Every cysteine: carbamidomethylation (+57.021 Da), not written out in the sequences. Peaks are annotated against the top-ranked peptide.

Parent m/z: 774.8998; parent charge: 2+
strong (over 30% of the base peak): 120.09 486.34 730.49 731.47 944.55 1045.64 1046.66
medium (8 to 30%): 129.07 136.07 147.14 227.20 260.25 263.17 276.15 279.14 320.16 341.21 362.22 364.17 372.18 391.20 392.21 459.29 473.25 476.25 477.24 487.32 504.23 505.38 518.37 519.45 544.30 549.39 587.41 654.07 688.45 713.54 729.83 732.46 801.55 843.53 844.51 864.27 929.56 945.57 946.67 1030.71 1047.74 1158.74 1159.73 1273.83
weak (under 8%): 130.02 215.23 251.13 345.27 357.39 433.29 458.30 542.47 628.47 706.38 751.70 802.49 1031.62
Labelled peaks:
147.14 y1 +K
362.22 y3 +SQ
518.37 y5 +GV
730.49 y7 +PD
843.53 y8 +L
944.55 y9 +T
1045.64 y10 +T
1158.74 y11 +L
1273.83 y12 +D
129.07 b2 +AG
276.15 b3 +F
391.20 b4 +D
504.23 b5 +L
706.38 b7 +TT
345.27 y3-NH3
628.47 y12-H2O(2+)
486.34 b5-H2O
587.41 b6-H2O
688.45 b7-H2O
801.55 b8-H2O
476.25 a5
120.09 immonium F
487.32 b5-H2O+i
519.45 y5+i
731.47 y7+i
844.51 y8+i
945.57 y9+i
1159.73 y11+i
Candidate: AGFDLTTLPDGVSQK (prob. 99%)
Mods: none | Molecular formula: C68H109N17O24 | Matched intensity: 64% | Measured neutral mass: 1547.785 Da

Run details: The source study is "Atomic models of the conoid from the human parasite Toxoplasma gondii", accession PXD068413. Biological source: Toxoplasma gondii. Proteolysis: trypsin. MS instrument: Orbitrap Eclipse. Fragments were measured at unit resolution, so match them within 0.5 m/z.